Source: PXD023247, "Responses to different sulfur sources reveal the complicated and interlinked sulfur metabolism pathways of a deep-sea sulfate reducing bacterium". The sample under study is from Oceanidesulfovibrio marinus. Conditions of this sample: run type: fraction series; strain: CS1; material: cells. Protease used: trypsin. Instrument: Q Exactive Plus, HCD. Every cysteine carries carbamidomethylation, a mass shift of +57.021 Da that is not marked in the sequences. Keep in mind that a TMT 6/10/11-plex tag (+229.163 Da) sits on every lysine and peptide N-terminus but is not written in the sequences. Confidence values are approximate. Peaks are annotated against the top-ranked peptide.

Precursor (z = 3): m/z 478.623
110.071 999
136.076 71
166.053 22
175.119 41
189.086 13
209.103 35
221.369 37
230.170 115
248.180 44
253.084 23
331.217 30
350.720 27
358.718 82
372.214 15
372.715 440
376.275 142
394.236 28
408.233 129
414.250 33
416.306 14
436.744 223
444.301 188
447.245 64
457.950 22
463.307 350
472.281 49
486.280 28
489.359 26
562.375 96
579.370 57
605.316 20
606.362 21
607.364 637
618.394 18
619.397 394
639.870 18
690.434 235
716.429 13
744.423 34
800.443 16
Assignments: 376.275 y1+ | 463.307 y2+ | 562.375 y3+ | 619.397 y4+ | 690.434 y5+ | 414.250 y6++ | 331.217 b1+ | 444.301 b2+ | 607.364 b3+ | 744.423 b4+ | 372.715 b4++ | 408.233 b5++ | 436.744 b6++ | 486.280 b7++ | 416.306 a2+ | 579.370 a3+ | 716.429 a4+ | 209.103 internal HA | 110.071 imm. H | 136.076 imm. Y | 230.170 intact tag
Rank 1: TLYHAGVSK
Confidence: very high
Monoisotopic mass: 1432.8444 Da
Matched intensity: 88%
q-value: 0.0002
From protein: Small ribosomal subunit protein uS3 (rpsC, A0A6P1ZF95)
Taxon: Oceanidesulfovibrio marinus
Measured neutral mass: 1432.847 Da
Residues the ladder does not order: none